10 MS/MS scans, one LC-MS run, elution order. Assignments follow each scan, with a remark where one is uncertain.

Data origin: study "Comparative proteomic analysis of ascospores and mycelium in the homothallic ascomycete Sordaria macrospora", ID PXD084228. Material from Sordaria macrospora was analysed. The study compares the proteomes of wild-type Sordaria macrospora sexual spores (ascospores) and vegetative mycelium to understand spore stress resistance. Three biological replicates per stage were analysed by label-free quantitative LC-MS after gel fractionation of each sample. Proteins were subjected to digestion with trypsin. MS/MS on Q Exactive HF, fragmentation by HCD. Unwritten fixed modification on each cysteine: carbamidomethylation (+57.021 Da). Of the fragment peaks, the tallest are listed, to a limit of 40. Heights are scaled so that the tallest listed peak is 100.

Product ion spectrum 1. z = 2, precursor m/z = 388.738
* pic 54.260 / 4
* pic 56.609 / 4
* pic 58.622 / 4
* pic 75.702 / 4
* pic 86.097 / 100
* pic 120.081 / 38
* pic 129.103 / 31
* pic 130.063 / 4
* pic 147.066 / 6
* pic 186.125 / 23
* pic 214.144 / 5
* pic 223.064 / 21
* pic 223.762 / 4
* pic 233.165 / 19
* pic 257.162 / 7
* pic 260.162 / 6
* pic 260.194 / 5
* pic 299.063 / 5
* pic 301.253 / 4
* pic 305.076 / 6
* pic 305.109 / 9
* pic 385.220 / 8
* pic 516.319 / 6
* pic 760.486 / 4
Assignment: no peptide assigned
Precursor neutral mass: 775.461 Da

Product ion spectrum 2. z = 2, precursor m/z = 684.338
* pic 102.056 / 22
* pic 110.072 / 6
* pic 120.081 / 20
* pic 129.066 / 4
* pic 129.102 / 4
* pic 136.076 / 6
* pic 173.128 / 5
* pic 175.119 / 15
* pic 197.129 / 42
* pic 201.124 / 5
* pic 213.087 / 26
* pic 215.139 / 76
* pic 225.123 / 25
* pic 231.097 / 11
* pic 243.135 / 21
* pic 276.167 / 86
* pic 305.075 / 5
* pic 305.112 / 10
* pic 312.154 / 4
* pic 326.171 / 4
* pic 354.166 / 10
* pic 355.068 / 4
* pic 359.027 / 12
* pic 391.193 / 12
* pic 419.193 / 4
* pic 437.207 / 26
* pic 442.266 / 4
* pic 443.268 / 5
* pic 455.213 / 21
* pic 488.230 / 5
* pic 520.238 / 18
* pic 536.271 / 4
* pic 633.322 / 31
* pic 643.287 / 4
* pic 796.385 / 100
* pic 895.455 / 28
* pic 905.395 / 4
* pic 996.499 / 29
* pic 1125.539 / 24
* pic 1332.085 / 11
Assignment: ELETVYLEDTR - firm, 99%
PTMs: none
Monoisotopic mass: 1366.6616 Da
Intensity explained: 76%
Source protein: Coatomer subunit beta (SMACR_07343, A0A8S8ZH61)
Protein positions: 639-649
Precursor neutral mass: 1366.661 Da
Annotated peaks:
* pic 102.056 / 22 (a1+)
* pic 110.072 / 6 (none)
* pic 120.081 / 20 (none)
* pic 129.066 / 4 (none)
* pic 129.102 / 4 (none)
* pic 136.076 / 6 (Y immonium)
* pic 173.128 / 5 (TV-CO internal)
* pic 175.119 / 15 (y1+)
* pic 197.129 / 42 (none)
* pic 201.124 / 5 (TV internal)
* pic 213.087 / 26 (ET-H2O internal)
* pic 215.139 / 76 (a2+)
* pic 225.123 / 25 (b2-H2O+)
* pic 231.097 / 11 (ET internal)
* pic 243.135 / 21 (b2+)
* pic 276.167 / 86 (y2+)
* pic 305.075 / 5 (none)
* pic 305.112 / 10 (none)
* pic 312.154 / 4 (none)
* pic 326.171 / 4 (none)
* pic 354.166 / 10 (b3-H2O+)
* pic 355.068 / 4 (none)
* pic 359.027 / 12 (none)
* pic 391.193 / 12 (y3+)
* pic 419.193 / 4 (none)
* pic 437.207 / 26 (none)
* pic 442.266 / 4 (none)
* pic 443.268 / 5 (none)
* pic 455.213 / 21 (b4-H2O+)
* pic 488.230 / 5 (none)
* pic 520.238 / 18 (y4+)
* pic 536.271 / 4 (none)
* pic 633.322 / 31 (y5+)
* pic 643.287 / 4 (none)
* pic 796.385 / 100 (y6+)
* pic 895.455 / 28 (y7+)
* pic 905.395 / 4 (none)
* pic 996.499 / 29 (y8+)
* pic 1125.539 / 24 (y9+)
* pic 1332.085 / 11 (none)

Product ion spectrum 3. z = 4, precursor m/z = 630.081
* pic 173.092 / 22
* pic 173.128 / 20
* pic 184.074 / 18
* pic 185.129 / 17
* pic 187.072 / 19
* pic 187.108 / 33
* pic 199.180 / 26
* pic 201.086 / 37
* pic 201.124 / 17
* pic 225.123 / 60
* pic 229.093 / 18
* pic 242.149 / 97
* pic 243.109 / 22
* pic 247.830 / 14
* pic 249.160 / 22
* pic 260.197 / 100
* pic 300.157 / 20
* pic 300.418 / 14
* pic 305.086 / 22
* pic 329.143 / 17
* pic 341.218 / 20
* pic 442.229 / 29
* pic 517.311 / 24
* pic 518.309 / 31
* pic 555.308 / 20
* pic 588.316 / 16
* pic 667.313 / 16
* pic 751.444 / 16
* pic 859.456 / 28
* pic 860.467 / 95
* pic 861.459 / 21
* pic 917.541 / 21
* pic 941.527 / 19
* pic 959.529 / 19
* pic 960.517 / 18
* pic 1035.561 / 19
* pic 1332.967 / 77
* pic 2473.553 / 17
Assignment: LQEALNQYLGTHNFHNYTILK - good, 90%
PTMs: none
Monoisotopic mass: 2516.2812 Da
Intensity explained: 30%
Source protein: tRNA pseudouridine synthase 1 (SMACR_09382, A0A8S8ZIE9)
Protein positions: 420-440
Precursor neutral mass: 2516.295 Da
Annotated peaks:
* pic 173.092 / 22 (none)
* pic 173.128 / 20 (none)
* pic 184.074 / 18 (none)
* pic 185.129 / 17 (none)
* pic 187.072 / 19 (none)
* pic 187.108 / 33 (none)
* pic 199.180 / 26 (none)
* pic 201.086 / 37 (none)
* pic 201.124 / 17 (none)
* pic 225.123 / 60 (b2-NH3+)
* pic 229.093 / 18 (none)
* pic 242.149 / 97 (b2+)
* pic 243.109 / 22 (none)
* pic 247.830 / 14 (none)
* pic 249.160 / 22 (none)
* pic 260.197 / 100 (y2+)
* pic 300.157 / 20 (none)
* pic 300.418 / 14 (none)
* pic 305.086 / 22 (none)
* pic 329.143 / 17 (QEA internal)
* pic 341.218 / 20 (none)
* pic 442.229 / 29 (b4+)
* pic 517.311 / 24 (none)
* pic 518.309 / 31 (none)
* pic 555.308 / 20 (b5+)
* pic 588.316 / 16 (none)
* pic 667.313 / 16 (none)
* pic 751.444 / 16 (none)
* pic 859.456 / 28 (none)
* pic 860.467 / 95 (none)
* pic 861.459 / 21 (none)
* pic 917.541 / 21 (none)
* pic 941.527 / 19 (none)
* pic 959.529 / 19 (none)
* pic 960.517 / 18 (none)
* pic 1035.561 / 19 (y8+)
* pic 1332.967 / 77 (none)
* pic 2473.553 / 17 (none)

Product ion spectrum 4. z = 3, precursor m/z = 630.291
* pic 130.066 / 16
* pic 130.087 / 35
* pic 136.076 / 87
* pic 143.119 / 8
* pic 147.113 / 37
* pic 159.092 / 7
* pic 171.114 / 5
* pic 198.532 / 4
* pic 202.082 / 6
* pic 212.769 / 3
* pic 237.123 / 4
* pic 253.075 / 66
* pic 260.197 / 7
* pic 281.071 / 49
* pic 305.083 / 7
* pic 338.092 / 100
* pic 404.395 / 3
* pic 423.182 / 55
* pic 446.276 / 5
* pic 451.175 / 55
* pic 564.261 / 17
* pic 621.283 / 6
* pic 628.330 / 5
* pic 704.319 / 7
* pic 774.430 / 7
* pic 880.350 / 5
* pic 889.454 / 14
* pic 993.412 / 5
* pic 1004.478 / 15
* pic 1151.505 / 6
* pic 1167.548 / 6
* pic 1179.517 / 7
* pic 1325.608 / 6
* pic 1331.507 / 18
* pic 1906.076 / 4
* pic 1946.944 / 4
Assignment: no confident match
Precursor neutral mass: 1887.851 Da

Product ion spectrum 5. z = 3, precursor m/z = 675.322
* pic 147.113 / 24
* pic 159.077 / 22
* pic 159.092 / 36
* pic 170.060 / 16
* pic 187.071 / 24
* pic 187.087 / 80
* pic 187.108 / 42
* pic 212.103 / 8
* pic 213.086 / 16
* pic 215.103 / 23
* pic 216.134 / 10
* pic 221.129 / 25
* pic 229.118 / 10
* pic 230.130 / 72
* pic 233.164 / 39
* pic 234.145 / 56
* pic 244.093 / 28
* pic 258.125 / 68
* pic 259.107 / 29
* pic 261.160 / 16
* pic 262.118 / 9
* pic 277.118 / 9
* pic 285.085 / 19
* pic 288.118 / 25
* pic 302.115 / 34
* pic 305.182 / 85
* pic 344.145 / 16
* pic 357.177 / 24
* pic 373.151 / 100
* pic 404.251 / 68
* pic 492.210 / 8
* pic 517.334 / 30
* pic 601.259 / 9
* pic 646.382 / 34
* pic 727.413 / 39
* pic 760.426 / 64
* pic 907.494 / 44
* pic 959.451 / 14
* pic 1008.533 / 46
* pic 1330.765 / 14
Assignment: AWDVETGEQTFNEIVASK - good, 90%
PTMs: none
Monoisotopic mass: 2022.9535 Da
Intensity explained: 76%
Source protein: Beta-mannosidase B (SMACR_01576, A0A8S8ZWR7)
Protein positions: 705-722
Precursor neutral mass: 2022.944 Da
Annotated peaks:
* pic 147.113 / 24 (y1+)
* pic 159.077 / 22 (TG internal)
* pic 159.092 / 36 (W immonium)
* pic 170.060 / 16 (none)
* pic 187.071 / 24 (GE internal)
* pic 187.087 / 80 (none)
* pic 187.108 / 42 (DV-CO internal)
* pic 212.103 / 8 (none)
* pic 213.086 / 16 (none)
* pic 215.103 / 23 (DV internal)
* pic 216.134 / 10 (y2-H2O+)
* pic 221.129 / 25 (none)
* pic 229.118 / 10 (VE internal)
* pic 230.130 / 72 (a2+)
* pic 233.164 / 39 (none)
* pic 234.145 / 56 (y2+)
* pic 244.093 / 28 (NE internal)
* pic 258.125 / 68 (b2+)
* pic 259.107 / 29 (none)
* pic 261.160 / 16 (none)
* pic 262.118 / 9 (FN internal)
* pic 277.118 / 9 (none)
* pic 285.085 / 19 (none)
* pic 288.118 / 25 (ETG internal)
* pic 302.115 / 34 (WD internal)
* pic 305.182 / 85 (y3+)
* pic 344.145 / 16 (DVE internal)
* pic 357.177 / 24 (NEI internal)
* pic 373.151 / 100 (b3+)
* pic 404.251 / 68 (y4+)
* pic 492.210 / 8 (TFNE internal)
* pic 517.334 / 30 (y5+)
* pic 601.259 / 9 (b5+)
* pic 646.382 / 34 (y6+)
* pic 727.413 / 39 (none)
* pic 760.426 / 64 (y7+)
* pic 907.494 / 44 (y8+)
* pic 959.451 / 14 (none)
* pic 1008.533 / 46 (y9+)
* pic 1330.765 / 14 (none)

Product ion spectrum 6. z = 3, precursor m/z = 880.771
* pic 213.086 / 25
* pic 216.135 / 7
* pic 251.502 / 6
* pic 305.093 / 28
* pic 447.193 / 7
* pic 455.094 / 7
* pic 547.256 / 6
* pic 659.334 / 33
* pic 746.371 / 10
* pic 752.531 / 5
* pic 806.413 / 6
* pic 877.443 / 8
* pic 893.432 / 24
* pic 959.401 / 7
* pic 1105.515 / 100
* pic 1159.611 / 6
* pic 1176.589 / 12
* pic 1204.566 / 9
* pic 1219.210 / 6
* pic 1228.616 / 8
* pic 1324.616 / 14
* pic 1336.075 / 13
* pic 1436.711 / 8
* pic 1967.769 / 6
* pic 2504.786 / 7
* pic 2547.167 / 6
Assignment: SKADYLQALEGM[Oxidation]IVPDFSPDSNVK - good, 90%
PTMs: oxidation on M12
Monoisotopic mass: 2639.2789 Da
Intensity explained: 68%
Source protein: Ubiquitin-activating enzyme E1 1 (SMACR_01774, A0A8S9A3E3)
Protein positions: 760-783
Precursor neutral mass: 2639.291 Da
Annotated peaks:
* pic 213.086 / 25 (PD internal)
* pic 216.135 / 7 (b2+)
* pic 251.502 / 6 (none)
* pic 305.093 / 28 (none)
* pic 447.193 / 7 (LEGM[Oxidation] internal)
* pic 455.094 / 7 (none)
* pic 547.256 / 6 (b5-H2O+)
* pic 659.334 / 33 (y6+)
* pic 746.371 / 10 (y7+)
* pic 752.531 / 5 (none)
* pic 806.413 / 6 (b7+)
* pic 877.443 / 8 (b8+)
* pic 893.432 / 24 (y8+)
* pic 959.401 / 7 (none)
* pic 1105.515 / 100 (y10+)
* pic 1159.611 / 6 (none)
* pic 1176.589 / 12 (b11+)
* pic 1204.566 / 9 (y11+)
* pic 1219.210 / 6 (none)
* pic 1228.616 / 8 (none)
* pic 1324.616 / 14 (none)
* pic 1336.075 / 13 (none)
* pic 1436.711 / 8 (b13+)
* pic 1967.769 / 6 (none)
* pic 2504.786 / 7 (none)
* pic 2547.167 / 6 (none)

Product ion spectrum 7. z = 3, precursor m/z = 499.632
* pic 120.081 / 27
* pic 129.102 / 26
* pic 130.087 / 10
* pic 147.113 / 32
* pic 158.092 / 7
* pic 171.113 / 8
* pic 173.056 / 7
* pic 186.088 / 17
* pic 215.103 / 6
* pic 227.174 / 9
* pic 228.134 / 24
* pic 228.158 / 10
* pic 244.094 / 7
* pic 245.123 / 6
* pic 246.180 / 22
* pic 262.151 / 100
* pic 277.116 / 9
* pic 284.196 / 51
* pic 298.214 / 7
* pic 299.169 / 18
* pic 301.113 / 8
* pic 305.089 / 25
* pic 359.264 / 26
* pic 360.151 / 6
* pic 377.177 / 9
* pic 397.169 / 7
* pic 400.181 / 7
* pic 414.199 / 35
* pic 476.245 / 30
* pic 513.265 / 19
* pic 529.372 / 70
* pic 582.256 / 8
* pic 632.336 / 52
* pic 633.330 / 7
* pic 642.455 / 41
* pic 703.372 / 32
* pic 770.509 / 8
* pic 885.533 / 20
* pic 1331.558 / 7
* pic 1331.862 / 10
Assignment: LNADVVDGALGILVK - good, 90%
PTMs: none
Monoisotopic mass: 1495.8610 Da
Intensity explained: 52%
Source protein: Cullin-1 (SMACR_07196, A0A8S8ZRM1)
Protein positions: 637-651
Precursor neutral mass: 1495.874 Da
Annotated peaks:
* pic 120.081 / 27 (none)
* pic 129.102 / 26 (y1-H2O+)
* pic 130.087 / 10 (y1-NH3+)
* pic 147.113 / 32 (y1+)
* pic 158.092 / 7 (none)
* pic 171.113 / 8 (none)
* pic 173.056 / 7 (none)
* pic 186.088 / 17 (none)
* pic 215.103 / 6 (none)
* pic 227.174 / 9 (none)
* pic 228.134 / 24 (b2+)
* pic 228.158 / 10 (none)
* pic 244.094 / 7 (DGA internal)
* pic 245.123 / 6 (none)
* pic 246.180 / 22 (y2+)
* pic 262.151 / 100 (none)
* pic 277.116 / 9 (none)
* pic 284.196 / 51 (LGI internal)
* pic 298.214 / 7 (none)
* pic 299.169 / 18 (b3+)
* pic 301.113 / 8 (NAD internal)
* pic 305.089 / 25 (none)
* pic 359.264 / 26 (y3+)
* pic 360.151 / 6 (none)
* pic 377.177 / 9 (none)
* pic 397.169 / 7 (b4-NH3+)
* pic 400.181 / 7 (NADV internal)
* pic 414.199 / 35 (b4+)
* pic 476.245 / 30 (none)
* pic 513.265 / 19 (b5+)
* pic 529.372 / 70 (y5+)
* pic 582.256 / 8 (none)
* pic 632.336 / 52 (none)
* pic 633.330 / 7 (none)
* pic 642.455 / 41 (y6+)
* pic 703.372 / 32 (none)
* pic 770.509 / 8 (y8+)
* pic 885.533 / 20 (y9+)
* pic 1331.558 / 7 (none)
* pic 1331.862 / 10 (none)

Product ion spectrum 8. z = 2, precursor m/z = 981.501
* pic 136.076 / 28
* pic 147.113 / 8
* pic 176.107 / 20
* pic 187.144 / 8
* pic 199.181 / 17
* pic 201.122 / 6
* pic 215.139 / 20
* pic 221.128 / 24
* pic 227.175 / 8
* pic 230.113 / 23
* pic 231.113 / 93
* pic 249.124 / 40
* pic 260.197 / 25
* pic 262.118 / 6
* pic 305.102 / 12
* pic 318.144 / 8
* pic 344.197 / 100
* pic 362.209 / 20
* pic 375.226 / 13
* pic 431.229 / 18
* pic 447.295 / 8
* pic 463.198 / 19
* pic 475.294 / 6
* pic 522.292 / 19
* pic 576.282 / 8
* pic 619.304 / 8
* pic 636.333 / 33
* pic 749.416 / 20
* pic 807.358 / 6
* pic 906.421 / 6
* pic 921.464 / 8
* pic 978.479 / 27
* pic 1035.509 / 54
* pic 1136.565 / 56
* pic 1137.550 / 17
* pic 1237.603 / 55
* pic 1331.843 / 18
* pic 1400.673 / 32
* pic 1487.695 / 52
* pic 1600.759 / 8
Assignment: FTLLSYTTGGGDINFDIK - firm, 99%
PTMs: none
Monoisotopic mass: 1960.9782 Da
Intensity explained: 84%
Source protein: Valine--tRNA ligase, mitochondrial (SMACR_05409, A0A8S8ZMW2)
Protein positions: 747-764
Precursor neutral mass: 1960.987 Da
Annotated peaks:
* pic 136.076 / 28 (Y immonium)
* pic 147.113 / 8 (y1+)
* pic 176.107 / 20 (none)
* pic 187.144 / 8 (TL-CO internal)
* pic 199.181 / 17 (LL-CO internal)
* pic 201.122 / 6 (LS internal)
* pic 215.139 / 20 (TL internal)
* pic 221.128 / 24 (a2+)
* pic 227.175 / 8 (LL internal)
* pic 230.113 / 23 (none)
* pic 231.113 / 93 (b2-H2O+)
* pic 249.124 / 40 (b2+)
* pic 260.197 / 25 (y2+)
* pic 262.118 / 6 (NF internal)
* pic 305.102 / 12 (none)
* pic 318.144 / 8 (none)
* pic 344.197 / 100 (b3-H2O+)
* pic 362.209 / 20 (b3+)
* pic 375.226 / 13 (y3+)
* pic 431.229 / 18 (none)
* pic 447.295 / 8 (a4+)
* pic 463.198 / 19 (none)
* pic 475.294 / 6 (b4+)
* pic 522.292 / 19 (y4+)
* pic 576.282 / 8 (none)
* pic 619.304 / 8 (y12++)
* pic 636.333 / 33 (y5+)
* pic 749.416 / 20 (y6+)
* pic 807.358 / 6 (none)
* pic 906.421 / 6 (none)
* pic 921.464 / 8 (y8+)
* pic 978.479 / 27 (y9+)
* pic 1035.509 / 54 (y10+)
* pic 1136.565 / 56 (y11+)
* pic 1137.550 / 17 (none)
* pic 1237.603 / 55 (y12+)
* pic 1331.843 / 18 (none)
* pic 1400.673 / 32 (y13+)
* pic 1487.695 / 52 (y14+)
* pic 1600.759 / 8 (y15+)

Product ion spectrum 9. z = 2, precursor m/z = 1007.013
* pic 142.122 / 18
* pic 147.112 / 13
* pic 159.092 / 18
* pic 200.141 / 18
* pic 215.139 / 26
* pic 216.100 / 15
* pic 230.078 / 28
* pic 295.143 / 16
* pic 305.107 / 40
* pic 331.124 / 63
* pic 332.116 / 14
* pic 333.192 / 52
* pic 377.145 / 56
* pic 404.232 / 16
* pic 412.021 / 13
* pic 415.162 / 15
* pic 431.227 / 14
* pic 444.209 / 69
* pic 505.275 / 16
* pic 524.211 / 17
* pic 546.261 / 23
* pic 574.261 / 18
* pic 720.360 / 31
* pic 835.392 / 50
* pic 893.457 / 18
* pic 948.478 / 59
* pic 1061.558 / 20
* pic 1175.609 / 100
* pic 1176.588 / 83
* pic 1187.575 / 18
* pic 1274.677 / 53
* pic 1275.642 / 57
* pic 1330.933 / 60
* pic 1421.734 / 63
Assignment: LTNDFFVNLLDTNTAWK selected as M+1 - good, 90%
PTMs: none
Monoisotopic mass: 2011.0051 Da
Intensity explained: 72%
Precursor neutral mass: 2012.011 Da (M+1 peak)
Annotated peaks:
* pic 142.122 / 18 (none)
* pic 147.112 / 13 (y1+)
* pic 159.092 / 18 (W immonium)
* pic 200.141 / 18 (none)
* pic 215.139 / 26 (b2+)
* pic 216.100 / 15 (TN internal)
* pic 230.078 / 28 (ND internal)
* pic 295.143 / 16 (FF internal)
* pic 305.107 / 40 (none)
* pic 331.124 / 63 (TND internal)
* pic 332.116 / 14 (none)
* pic 333.192 / 52 (y2+)
* pic 377.145 / 56 (NDF internal)
* pic 404.232 / 16 (y3+)
* pic 412.021 / 13 (none)
* pic 415.162 / 15 (none)
* pic 431.227 / 14 (none)
* pic 444.209 / 69 (b4+)
* pic 505.275 / 16 (y4+)
* pic 524.211 / 17 (NDFF internal)
* pic 546.261 / 23 (none)
* pic 574.261 / 18 (b5-NH3+)
* pic 720.360 / 31 (y6+)
* pic 835.392 / 50 (y7+)
* pic 893.457 / 18 (none)
* pic 948.478 / 59 (y8+)
* pic 1061.558 / 20 (y9+)
* pic 1175.609 / 100 (y10+)
* pic 1176.588 / 83 (none)
* pic 1187.575 / 18 (none)
* pic 1274.677 / 53 (y11+)
* pic 1275.642 / 57 (b11-NH3+)
* pic 1330.933 / 60 (none)
* pic 1421.734 / 63 (y12+)

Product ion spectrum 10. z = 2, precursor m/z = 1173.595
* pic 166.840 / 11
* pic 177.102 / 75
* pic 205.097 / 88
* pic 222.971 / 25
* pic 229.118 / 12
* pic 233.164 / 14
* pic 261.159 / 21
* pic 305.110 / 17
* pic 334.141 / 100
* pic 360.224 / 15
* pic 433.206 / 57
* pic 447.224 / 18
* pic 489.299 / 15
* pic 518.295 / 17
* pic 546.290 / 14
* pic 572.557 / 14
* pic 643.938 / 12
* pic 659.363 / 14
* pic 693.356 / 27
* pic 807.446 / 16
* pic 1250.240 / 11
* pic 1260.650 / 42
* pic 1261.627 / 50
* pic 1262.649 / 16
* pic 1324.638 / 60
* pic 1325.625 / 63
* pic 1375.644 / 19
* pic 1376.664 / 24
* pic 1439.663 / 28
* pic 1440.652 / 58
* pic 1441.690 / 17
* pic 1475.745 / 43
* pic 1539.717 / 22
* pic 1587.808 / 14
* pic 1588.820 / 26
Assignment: unassigned
Precursor neutral mass: 2345.175 Da